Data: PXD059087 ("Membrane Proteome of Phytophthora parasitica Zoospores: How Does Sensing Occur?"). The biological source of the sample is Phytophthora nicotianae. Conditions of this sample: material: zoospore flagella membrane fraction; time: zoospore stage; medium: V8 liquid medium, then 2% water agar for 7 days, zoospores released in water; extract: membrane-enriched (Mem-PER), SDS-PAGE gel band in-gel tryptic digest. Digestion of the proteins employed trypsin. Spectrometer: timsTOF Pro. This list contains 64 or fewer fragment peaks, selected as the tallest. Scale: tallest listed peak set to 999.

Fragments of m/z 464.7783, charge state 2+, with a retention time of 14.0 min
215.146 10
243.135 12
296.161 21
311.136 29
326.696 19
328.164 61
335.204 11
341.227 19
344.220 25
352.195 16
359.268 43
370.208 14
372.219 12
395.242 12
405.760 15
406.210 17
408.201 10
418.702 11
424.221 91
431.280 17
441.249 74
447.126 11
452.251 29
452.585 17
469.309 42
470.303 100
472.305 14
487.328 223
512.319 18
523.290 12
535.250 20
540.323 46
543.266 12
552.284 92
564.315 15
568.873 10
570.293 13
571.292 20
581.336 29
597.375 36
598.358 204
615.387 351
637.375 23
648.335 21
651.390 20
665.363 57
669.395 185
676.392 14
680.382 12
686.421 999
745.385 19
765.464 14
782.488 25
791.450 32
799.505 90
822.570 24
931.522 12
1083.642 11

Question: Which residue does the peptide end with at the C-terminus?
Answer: Lysine, written K.

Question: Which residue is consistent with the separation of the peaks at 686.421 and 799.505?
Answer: The step is 113.084; leucine or isoleucine (L/I) has residue mass 113.084 and matches it.

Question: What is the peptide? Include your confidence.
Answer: ELAQQIVK (prob. 0.99)

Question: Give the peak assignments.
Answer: 243.14 b2+; 296.16 b3-H2O+; 328.16 internal-AQQ; 335.20 y6-NH3++; 359.27 y3+; 424.22 b4-H2O+; 441.25 internal-LAQQ; 470.30 y4-NH3+; 487.33 y4+; 552.28 b5-H2O+; 570.29 b5+; 598.36 y5-NH3+; 615.39 y5+; 665.36 b6-H2O+; 669.40 y6-NH3+; 686.42 y6+; 782.49 y7-NH3+; 799.51 y7+

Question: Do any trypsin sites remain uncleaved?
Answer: Missed sites: 0.

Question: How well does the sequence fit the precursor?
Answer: A theoretical m/z of 464.7767 puts the error at +3.4 ppm.